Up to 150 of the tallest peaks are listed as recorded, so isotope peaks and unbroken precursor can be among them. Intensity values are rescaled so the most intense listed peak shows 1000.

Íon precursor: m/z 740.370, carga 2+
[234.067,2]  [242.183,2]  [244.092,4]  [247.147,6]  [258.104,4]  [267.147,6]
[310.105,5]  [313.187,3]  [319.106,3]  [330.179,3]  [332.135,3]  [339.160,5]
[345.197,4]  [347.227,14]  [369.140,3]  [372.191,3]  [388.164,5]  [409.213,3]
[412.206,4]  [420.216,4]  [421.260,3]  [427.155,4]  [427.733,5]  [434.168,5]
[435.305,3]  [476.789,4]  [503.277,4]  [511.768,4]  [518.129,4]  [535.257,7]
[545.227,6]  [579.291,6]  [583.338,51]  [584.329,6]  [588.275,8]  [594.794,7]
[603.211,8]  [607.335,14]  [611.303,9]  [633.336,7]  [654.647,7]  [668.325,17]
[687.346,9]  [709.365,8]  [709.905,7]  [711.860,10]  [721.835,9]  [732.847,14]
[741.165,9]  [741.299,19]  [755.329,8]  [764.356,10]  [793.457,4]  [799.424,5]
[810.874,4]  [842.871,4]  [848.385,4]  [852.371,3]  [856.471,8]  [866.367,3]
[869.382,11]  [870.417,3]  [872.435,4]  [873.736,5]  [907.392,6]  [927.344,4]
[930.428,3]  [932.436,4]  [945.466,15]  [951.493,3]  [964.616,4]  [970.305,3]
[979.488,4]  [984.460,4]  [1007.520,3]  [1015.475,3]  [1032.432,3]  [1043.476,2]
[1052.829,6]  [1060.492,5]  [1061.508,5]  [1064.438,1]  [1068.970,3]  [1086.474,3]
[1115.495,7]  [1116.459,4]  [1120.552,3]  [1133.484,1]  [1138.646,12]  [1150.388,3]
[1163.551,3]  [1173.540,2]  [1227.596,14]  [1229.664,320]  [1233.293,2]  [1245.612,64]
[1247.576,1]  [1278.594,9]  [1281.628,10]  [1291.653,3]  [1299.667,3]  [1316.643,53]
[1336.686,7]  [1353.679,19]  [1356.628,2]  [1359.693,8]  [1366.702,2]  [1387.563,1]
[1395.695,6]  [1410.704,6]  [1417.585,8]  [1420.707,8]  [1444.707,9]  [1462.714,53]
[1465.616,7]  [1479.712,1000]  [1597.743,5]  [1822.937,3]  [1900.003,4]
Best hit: YAGKDGYNYTLSK
ID confidence: strong, 90%
Mods: none | Calculated monoisotopic mass: 1478.7042 Da | Share of listed intensity explained: 56% | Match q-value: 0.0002 | Source protein: Protein S100-A11 (S100A11, P31949) | Location: 24-36 | Species: Homo sapiens | Precursor neutral mass: 1478.725 Da | Order not shown by the fragments: G6-Y7, L11-K13
Annotated peaks: precursor+ (1479.712) | y11+ (1245.612) | y12+ (1316.643) | y8+ (945.466) | y11-H2O+ (1227.596) | y3+ (347.227) | b8+ (869.382) | b7+ (755.329) | b5+ (535.257) | b10-H2O+ (1115.495) | y10++ (594.794) | y9+ (1060.492) | b4+ (420.216) | b10-NH3+ (1116.459) | b9+ (1032.432) | y9-NH3+ (1043.476) | b10+ (1133.484)

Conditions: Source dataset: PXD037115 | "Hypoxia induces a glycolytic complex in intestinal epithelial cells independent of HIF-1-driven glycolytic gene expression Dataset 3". The origin of the sample is Homo sapiens. Digest: trypsin. MS/MS acquired on Q Exactive. The software merged each recognised isotope cluster into one peak at charge 1.